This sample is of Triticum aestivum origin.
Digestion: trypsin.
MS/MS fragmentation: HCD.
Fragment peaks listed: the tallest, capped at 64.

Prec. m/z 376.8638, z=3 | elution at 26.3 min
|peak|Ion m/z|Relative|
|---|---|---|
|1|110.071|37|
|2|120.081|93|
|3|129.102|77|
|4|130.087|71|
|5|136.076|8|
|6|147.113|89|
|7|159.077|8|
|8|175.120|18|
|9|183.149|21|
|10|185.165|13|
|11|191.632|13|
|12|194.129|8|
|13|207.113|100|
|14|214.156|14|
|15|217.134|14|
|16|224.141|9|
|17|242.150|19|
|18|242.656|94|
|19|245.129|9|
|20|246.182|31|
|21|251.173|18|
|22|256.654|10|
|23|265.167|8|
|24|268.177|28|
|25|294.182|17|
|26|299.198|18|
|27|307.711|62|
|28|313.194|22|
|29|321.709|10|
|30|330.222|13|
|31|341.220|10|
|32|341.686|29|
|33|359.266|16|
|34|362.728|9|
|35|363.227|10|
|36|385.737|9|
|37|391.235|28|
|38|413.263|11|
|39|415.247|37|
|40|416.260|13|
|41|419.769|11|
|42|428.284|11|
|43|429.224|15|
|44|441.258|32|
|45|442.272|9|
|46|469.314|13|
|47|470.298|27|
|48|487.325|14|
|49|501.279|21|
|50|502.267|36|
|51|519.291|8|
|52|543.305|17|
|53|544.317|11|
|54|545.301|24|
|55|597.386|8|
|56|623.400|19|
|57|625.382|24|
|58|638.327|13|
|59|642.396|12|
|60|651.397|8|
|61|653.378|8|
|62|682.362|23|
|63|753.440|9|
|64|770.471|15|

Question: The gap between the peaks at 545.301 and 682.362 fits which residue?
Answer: gap=137.061; residue=histidine (H); residue mass=137.059

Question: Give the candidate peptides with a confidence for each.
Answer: LDAFHEQLR
Confidence: 0.95
Other candidates: none close

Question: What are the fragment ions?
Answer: immonium H 110.071, immonium F 120.081, y1 175.120, y5++ 341.686, y3 416.260, y4 545.301, y5 682.362